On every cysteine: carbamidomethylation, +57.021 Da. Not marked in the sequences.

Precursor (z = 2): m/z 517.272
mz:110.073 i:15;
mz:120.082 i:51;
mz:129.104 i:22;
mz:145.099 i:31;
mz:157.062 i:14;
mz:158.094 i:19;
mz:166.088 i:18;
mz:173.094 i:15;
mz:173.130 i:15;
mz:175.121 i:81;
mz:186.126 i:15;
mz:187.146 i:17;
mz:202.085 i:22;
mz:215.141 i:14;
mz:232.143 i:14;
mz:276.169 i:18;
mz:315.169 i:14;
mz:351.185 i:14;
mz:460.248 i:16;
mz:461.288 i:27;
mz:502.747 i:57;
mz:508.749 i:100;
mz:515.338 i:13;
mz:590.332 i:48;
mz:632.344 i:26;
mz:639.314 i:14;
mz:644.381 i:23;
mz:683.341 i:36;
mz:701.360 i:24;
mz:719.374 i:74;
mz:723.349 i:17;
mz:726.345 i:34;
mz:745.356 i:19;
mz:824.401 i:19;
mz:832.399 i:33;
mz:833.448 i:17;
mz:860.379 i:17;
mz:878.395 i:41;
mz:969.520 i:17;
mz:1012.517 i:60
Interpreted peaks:
  175.121 y1 +R
  232.143 y2 +G
  461.288 y4 +TK
  590.332 y5 +E
  719.374 y6 +E
  460.248 y8^2 +SL
  202.085 b2 +NS
  315.169 b3 +L
  158.094 y1-NH3
  701.360 y6-H2O
  351.185 y6-H2O^2
Peptide call: NSLEETKGR (99%)
Modified residues: none
Elemental formula: C41H72N14O17
Theoretical neutral mass: 1032.5200 Da
Explained intensity: 31%
Bonds covered: 7 of 8
Measured neutral mass: 1032.529 Da

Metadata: The sample was obtained from Homo sapiens. Fragmentation | HCD.